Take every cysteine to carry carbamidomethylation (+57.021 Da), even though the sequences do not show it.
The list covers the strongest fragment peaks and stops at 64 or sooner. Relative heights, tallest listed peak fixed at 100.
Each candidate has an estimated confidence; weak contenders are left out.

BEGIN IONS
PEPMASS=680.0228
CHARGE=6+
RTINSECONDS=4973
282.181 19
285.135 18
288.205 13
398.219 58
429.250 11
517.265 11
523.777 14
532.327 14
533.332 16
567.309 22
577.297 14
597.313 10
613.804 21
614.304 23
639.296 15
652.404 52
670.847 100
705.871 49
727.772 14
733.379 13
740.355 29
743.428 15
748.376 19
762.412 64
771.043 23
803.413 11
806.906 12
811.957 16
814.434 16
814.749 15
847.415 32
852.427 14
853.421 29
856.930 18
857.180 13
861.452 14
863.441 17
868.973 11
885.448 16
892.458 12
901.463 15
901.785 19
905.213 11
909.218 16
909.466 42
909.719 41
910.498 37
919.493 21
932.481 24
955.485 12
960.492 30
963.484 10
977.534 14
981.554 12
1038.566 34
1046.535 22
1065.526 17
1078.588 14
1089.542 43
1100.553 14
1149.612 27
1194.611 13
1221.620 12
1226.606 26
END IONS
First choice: LLSQPISQHGQLANFLQAHEHLSWLHEINSQELEK
Match confidence: fairly confident, 90%
Modifications: none | Calculated mass: 4074.0712 Da | Precursor error: +5.4 ppm | Intensity explained: 21% | Backbone bonds with an ion: 10 of 34 | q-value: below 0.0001 | Precursor neutral mass: 4074.093 Da | Stretches of unproven order: L1-I6, S7-A13, N14-Q17, A18-H21, S23-L25, S30-K35
Peaks accounted for: y10++ at 613.80, y10++ M+1 at 614.30, b6 at 652.40, y6 at 733.38, y13++ at 806.91, y7 at 847.42, y14++ at 863.44, y22+++ at 901.46, y8 at 960.49, y9 at 1089.54, y18++ at 1100.55, y10 at 1226.61

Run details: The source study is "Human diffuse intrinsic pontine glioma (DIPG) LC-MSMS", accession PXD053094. This sample is of Homo sapiens origin. Recorded for this sample: material: anti-Flag immunoprecipitate from whole-cell lysate; extract: Flag affinity pull-down, SDS-PAGE gel bands. The protease used was trypsin. Acquisition: HCD on Q Exactive HF.